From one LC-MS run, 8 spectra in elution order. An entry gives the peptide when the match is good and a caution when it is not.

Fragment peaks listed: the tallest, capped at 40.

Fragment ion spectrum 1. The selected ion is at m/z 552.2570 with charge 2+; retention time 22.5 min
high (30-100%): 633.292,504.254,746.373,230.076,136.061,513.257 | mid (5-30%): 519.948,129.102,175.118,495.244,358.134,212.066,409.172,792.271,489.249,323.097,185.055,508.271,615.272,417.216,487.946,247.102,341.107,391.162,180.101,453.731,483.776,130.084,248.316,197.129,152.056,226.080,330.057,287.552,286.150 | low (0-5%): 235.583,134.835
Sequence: unidentified

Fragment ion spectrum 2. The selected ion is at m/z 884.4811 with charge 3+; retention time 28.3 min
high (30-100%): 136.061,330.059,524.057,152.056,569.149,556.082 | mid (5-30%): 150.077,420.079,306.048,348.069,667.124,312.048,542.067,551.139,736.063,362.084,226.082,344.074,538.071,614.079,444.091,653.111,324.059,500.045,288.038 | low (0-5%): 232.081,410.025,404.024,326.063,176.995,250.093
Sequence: no peptide assigned

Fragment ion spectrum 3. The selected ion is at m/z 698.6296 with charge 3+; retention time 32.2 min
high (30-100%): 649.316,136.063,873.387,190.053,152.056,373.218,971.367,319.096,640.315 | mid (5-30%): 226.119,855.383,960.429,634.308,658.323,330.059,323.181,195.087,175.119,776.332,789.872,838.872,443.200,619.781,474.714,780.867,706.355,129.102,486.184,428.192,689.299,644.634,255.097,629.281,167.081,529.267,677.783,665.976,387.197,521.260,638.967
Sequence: not identified

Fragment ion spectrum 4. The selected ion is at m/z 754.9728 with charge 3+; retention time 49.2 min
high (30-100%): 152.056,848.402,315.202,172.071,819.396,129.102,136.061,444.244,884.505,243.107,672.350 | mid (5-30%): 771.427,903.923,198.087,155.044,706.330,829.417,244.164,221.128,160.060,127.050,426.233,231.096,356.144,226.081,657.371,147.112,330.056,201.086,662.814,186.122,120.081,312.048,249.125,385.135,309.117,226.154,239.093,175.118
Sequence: not identified

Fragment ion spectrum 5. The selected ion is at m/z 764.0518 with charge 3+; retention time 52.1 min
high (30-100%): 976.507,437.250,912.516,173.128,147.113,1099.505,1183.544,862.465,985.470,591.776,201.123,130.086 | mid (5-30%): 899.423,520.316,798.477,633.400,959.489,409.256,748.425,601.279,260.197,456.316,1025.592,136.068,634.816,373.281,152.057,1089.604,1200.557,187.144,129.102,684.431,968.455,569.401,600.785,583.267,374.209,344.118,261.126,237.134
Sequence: no peptide assigned

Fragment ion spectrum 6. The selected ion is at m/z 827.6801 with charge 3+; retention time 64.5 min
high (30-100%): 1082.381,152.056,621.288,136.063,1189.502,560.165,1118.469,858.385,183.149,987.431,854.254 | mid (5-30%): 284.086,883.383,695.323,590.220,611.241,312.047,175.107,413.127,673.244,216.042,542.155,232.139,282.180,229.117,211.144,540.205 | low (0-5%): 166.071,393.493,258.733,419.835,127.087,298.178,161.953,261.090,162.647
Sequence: HGSEEAY[Phospho]IDPIAMEYYNWGR, secure, 99%
Calculated monoisotopic mass: 2480.0144 Da; Bond coverage: 10 of 19
Peaks accounted for: 232.14: y2, 695.32: y5, 858.39: y6, 987.43: y7, 1118.47: y8, 1189.50: y9, 540.21: b5, 611.24: b6, 1082.38: b9, 590.22: b10^2, 183.15: internal PI-28, 211.14: internal PI, 229.12: internal ID, 261.09: internal ME, 282.18: internal PIA, 216.04: imm Y(ph)

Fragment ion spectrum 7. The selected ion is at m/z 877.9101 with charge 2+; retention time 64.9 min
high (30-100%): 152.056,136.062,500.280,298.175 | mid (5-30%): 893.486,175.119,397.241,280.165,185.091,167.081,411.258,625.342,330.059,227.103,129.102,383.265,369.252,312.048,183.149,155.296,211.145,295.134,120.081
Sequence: IPSIVSS[Phospho]PLNS[Phospho]PLDR, uncertain, 55% / IPSIVS[Phospho]SPLNS[Phospho]PLDR, outside chance, 30% / anything else, outside chance, 15%
Peaks accounted for (top candidate): 175.12: y1, 500.28: y4, 211.15: b2, 298.18: b3, 411.26: b4, 893.49: y8-98, 280.17: b3-18, 183.15: a2, 383.27: a4, 167.08: internal PS-18, 185.09: internal PS, 397.24: internal PSIV

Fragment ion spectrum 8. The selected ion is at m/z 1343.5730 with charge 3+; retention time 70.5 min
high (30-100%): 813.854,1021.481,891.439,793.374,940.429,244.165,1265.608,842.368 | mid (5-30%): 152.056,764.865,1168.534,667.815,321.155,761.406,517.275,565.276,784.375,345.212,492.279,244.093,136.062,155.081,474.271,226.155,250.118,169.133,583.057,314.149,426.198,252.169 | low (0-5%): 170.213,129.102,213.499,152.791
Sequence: DLLASHSAEDEAEDSAMS[Phospho]PIPVGPPS[Phospho]PFPTSEDFTPK, uncertain, 45% / DLLAS[Phospho]HSAEDEAEDSAMSPIPVGPPS[Phospho]PFPTSEDFTPK, outside chance, 20% / DLLASHS[Phospho]AEDEAEDSAMSPIPVGPPS[Phospho]PFPTSEDFTPK, outside chance, 15% / DLLASHSAEDEAEDS[Phospho]AMSPIPVGPPS[Phospho]PFPTSEDFTPK, outside chance, 10%
Peaks accounted for (top candidate): 244.17: y2, 345.21: y3, 492.28: y4, 1021.48: y9, 1265.61: y11, 813.85: y14^2, 842.37: y15^2, 940.43: y17^2, 129.10: y1-18, 226.16: y2-18, 474.27: y4-18, 667.82: y12-98^2, 764.87: y14-98^2, 793.37: y15-98^2, 891.44: y17-98^2, 155.08: internal GP

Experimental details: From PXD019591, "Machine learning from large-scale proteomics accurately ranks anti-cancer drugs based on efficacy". The specimen is from Homo sapiens. Experimental condition: material: cancer cell line. The protein sample was treated with trypsin for digestion. Source instrument: Q Exactive Plus.